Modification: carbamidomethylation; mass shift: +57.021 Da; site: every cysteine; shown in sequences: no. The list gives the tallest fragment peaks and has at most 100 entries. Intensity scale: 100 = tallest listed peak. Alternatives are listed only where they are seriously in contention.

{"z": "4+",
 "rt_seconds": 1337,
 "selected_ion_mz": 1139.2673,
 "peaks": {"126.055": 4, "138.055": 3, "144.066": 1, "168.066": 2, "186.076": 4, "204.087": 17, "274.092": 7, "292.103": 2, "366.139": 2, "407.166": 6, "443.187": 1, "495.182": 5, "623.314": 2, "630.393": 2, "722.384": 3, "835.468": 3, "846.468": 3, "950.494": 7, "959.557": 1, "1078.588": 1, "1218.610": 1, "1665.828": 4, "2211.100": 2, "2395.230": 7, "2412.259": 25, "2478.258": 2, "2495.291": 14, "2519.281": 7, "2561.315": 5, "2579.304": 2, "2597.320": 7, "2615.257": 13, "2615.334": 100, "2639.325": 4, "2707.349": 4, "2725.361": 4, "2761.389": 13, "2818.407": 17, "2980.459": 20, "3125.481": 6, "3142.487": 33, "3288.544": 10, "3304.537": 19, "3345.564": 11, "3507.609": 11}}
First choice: HGESVLVLDKCTN[Glycan:HexNAc6Hex3Fuc1NeuAc1]LSEGVLSVR
Est. probability: 0.90
Competing matches: n/a
Mods: an N-glycan of composition HexNAc6Hex3Fuc1NeuAc1 on N13
Theoretical neutral mass: 4553.0359 Da
Mass error: +0.9 ppm
Bond coverage: 8 of 21
Species: Homo sapiens
Observed mass: 4553.040 Da
Order not fixed by the main ion series: H1-L6, C11-N13, S15-E16, G17-R22
Peak identities: 138.055 -> oxonium HexNAc fragment, 144.066 -> oxonium HexNAc fragment, 168.066 -> oxonium HexNAc-2H2O, 186.076 -> oxonium HexNAc-H2O, 204.087 -> oxonium HexNAc, 274.092 -> oxonium NeuAc-H2O, 292.103 -> oxonium NeuAc, 366.139 -> oxonium HexHexNAc, 623.314 -> b6, 630.393 -> y6, 722.384 -> b7, 835.468 -> b8, 846.468 -> y8, 950.494 -> b9, 959.557 -> y9, 1078.588 -> b10, 2412.259 -> Y0, 2615.334 -> Y1, 2761.389 -> Y1+Fuc, 2818.407 -> Y2, 2980.459 -> Y3

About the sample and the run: Origin (species): Homo sapiens. Sample conditions: strain: FreeStyle 293-F; material: purified recombinant protein complex (EXT1-EXT2); genotype: co-expression of N-terminally truncated EXT1 and EXT2 (His-tagged, secreted); extract: in-gel trypsin digest. The protein sample was treated with trypsin for digestion. The measurements were made on Q Exactive.